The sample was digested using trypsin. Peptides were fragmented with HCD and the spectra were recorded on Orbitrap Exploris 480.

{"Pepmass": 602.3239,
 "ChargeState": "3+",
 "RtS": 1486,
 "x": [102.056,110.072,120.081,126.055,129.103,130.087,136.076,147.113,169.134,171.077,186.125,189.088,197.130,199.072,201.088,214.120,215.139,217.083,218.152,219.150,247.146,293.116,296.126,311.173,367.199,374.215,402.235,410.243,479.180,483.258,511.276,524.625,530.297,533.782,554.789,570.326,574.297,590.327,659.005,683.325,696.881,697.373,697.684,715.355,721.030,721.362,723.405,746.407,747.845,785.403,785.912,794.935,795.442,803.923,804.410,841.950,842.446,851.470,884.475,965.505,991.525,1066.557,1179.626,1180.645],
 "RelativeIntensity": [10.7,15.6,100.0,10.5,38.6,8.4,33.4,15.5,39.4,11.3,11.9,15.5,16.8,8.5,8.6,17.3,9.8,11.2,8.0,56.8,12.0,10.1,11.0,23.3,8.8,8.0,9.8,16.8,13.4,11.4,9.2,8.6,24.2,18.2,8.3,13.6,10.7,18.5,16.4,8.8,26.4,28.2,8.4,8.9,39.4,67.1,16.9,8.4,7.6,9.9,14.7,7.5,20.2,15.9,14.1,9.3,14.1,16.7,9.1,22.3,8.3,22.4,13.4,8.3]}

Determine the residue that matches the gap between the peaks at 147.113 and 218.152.
The gap amounts to 71.039; the matching residue is alanine (A) at residue mass 71.037.

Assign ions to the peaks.
102.06 = a1; 129.10 = y1-H2O; 130.09 = y1-NH3; 136.08 = imm(Y); 147.11 = y1; 189.09 = a2; 199.07 = b2-H2O; 217.08 = b2; 218.15 = y2; 296.13 = b3-H2O; 311.17 = PVN internal; 410.24 = PVNV internal; 483.26 = y9++; 530.30 = y15+++; 533.78 = y10++; 590.33 = y11++; 696.88 = y13++; 723.41 = y6; 746.41 = y14++; 785.40 = b15-H2O++; 794.94 = y15++; 851.47 = y8; 965.51 = y9; 1066.56 = y10; 1179.63 = y11

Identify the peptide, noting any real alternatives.
* ESPVNVLTNGAYDKVAK (prob. 99%)